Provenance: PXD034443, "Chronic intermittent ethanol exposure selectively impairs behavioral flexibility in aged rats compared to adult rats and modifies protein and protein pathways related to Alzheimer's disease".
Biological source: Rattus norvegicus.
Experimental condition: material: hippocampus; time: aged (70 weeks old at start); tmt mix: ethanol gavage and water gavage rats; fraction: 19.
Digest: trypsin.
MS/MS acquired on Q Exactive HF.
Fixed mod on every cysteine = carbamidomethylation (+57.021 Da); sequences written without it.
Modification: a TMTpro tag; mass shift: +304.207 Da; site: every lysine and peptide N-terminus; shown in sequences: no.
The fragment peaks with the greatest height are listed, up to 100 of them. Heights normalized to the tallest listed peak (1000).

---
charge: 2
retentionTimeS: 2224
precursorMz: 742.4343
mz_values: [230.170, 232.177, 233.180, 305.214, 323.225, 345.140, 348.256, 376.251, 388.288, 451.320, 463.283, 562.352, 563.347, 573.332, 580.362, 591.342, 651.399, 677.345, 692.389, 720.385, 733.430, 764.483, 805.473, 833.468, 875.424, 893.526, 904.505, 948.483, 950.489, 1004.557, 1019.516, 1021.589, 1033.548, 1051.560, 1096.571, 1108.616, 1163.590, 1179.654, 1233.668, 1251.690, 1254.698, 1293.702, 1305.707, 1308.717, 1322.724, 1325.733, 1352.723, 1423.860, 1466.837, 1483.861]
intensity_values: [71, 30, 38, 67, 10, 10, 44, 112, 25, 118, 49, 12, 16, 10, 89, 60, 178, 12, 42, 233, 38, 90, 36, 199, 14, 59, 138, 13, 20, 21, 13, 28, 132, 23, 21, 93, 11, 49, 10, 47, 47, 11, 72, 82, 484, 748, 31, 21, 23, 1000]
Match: ASQEIAEK (0.50) / ASQELAEK (0.50)
I/L variants: identical fragment masses.
Labelled peaks, taking the likeliest candidate: 305.214 is cleaved tag | 345.140 is internal-SQE | 348.256 is a1 | 376.251 is b1 | 451.320 is y1 | 463.283 is b2 | 562.352 is y2-H2O | 563.347 is a3 | 573.332 is b3-H2O | 580.362 is y2 | 591.342 is b3 | 651.399 is y3 | 692.389 is a4 | 720.385 is b4 | 733.430 is precursor-H2O++ | 764.483 is y4 | 805.473 is a5 | 833.468 is b5 | 893.526 is y5 | 904.505 is b6 | 1004.557 is y6-NH3 | 1021.589 is y6 | 1033.548 is b7 | 1108.616 is y7 | 1483.861 is precursor